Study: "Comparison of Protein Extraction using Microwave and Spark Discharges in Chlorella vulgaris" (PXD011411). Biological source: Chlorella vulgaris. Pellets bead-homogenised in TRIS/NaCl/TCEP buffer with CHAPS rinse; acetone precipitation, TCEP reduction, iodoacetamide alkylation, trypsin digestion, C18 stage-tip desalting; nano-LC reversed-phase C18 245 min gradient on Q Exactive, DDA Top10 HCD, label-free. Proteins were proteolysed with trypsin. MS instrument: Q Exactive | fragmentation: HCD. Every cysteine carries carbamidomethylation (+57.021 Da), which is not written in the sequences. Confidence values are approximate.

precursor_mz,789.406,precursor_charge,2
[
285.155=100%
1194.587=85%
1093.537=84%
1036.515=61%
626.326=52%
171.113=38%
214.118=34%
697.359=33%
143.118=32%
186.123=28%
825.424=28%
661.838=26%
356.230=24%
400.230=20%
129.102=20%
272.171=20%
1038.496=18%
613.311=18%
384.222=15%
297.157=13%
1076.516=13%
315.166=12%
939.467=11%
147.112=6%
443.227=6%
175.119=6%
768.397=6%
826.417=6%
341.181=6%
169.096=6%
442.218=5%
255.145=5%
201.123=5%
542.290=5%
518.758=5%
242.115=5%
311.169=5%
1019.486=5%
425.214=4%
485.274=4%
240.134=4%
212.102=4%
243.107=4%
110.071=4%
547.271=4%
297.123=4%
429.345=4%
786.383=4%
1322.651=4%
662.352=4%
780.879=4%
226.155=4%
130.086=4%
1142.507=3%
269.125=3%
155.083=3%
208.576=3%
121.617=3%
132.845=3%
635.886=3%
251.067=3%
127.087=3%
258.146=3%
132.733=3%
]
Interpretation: AVNVTGPNGAAPEGAPR - very high
PTMs: none
Monoisotopic mass: 1576.7958 Da
Intensity explained: 82%
Backbone bonds with an ion: 13 of 16
Taxon: Chlorella vulgaris
Fragment matches:
mz,ion
127.087,internal GP-CO
143.118,a2+
155.083,internal GP
169.096,internal AP
171.113,b2+
175.119,y1+
186.123,internal VN-CO
201.123,internal VT
212.102,internal PN
214.118,internal VN
240.134,internal AAP
243.107,internal NGA
255.145,y2-NH3+
258.146,internal VTG
269.125,internal GPN
272.171,y2+
285.155,b3+
297.157,internal GAAP
315.166,internal NVT
356.230,a4+
384.222,b4+
400.230,y4+
485.274,b5+
518.758,y11++
542.290,b6+
547.271,y12++
626.326,y6+
697.359,y7+
768.397,y8+
780.879,prec-NH3++
825.424,y9+
939.467,y10+
1019.486,y11-NH3+
1036.515,y11+
1076.516,y12-NH3+
1093.537,y12+
1194.587,y13+